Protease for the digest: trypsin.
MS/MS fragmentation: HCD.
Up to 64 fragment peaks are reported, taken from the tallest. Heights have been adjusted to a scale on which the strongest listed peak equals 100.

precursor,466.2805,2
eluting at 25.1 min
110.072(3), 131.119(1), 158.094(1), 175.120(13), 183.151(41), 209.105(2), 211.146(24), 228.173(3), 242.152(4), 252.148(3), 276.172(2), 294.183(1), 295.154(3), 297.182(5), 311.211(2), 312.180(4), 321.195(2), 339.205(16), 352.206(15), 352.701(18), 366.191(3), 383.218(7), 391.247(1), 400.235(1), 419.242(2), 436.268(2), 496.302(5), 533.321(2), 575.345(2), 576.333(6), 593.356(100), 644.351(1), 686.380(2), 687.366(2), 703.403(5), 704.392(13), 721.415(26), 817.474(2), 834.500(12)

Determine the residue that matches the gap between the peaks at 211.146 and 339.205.
It works out to 128.059, which fits glutamine (Q) (residue mass 128.059).

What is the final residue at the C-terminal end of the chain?
Residue: arginine (R).

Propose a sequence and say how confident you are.
PLQPLAHR, 0.99

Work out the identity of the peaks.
[(175.120, "y1"), (312.180, "y2"), (383.218, "y3"), (496.302, "y4"), (593.356, "y5"), (297.182, "y5 2+"), (721.415, "y6"), (834.500, "y7"), (211.146, "b2"), (339.205, "b3"), (158.094, "y1-NH3"), (295.154, "y2-NH3"), (366.191, "y3-NH3"), (576.333, "y5-NH3"), (704.392, "y6-NH3"), (352.701, "y6-NH3 2+"), (817.474, "y7-NH3"), (321.195, "b3-H2O"), (183.151, "a2"), (311.211, "a3"), (209.105, "AH internal"), (242.152, "LQ internal"), (419.242, "PLAH internal"), (110.072, "imm(H)")]

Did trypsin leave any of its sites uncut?
Missed cleavages: none.